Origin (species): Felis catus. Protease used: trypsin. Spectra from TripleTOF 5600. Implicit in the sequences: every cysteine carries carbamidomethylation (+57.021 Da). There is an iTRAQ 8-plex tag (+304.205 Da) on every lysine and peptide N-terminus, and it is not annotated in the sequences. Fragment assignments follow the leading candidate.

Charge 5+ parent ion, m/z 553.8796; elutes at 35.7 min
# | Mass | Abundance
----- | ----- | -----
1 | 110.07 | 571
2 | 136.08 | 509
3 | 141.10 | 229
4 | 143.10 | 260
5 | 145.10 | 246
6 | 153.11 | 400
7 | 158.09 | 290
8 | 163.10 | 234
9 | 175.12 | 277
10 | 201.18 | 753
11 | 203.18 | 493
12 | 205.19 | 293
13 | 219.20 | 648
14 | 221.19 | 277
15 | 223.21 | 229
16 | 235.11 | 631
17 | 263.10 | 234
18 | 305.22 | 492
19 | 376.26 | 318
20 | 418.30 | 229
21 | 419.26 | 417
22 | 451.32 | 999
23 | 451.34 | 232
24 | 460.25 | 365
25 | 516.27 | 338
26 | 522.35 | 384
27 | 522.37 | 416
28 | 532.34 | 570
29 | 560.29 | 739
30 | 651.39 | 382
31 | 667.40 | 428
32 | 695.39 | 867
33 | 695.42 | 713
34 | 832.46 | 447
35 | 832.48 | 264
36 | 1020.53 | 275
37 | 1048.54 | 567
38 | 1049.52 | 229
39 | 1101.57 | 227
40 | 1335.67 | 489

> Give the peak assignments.
110.07 -> immonium H; 136.08 -> immonium Y; 235.11 -> internal-FS; 419.26 -> b1; 451.32 -> y1; 460.25 -> b5++; 522.35 -> y2; 532.34 -> b2; 560.29 -> b7++; 651.39 -> y3; 667.40 -> a3; 695.39 -> b3; 832.46 -> b4; 1020.53 -> y7-H2O; 1048.54 -> b6; 1049.52 -> b16-NH3++; 1101.57 -> b7-H2O; 1335.67 -> b9-H2O

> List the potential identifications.
NLYHSEAFSINFGDSQEAK (almost certain)

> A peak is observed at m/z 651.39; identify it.
The peak at m/z 651.39 is the ion y3, which here means the last 3 residues (EAK), charge 1+.

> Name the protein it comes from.
Serpin domain-containing protein (SERPINA4, A0ABI7Y024), residues 227 to 245.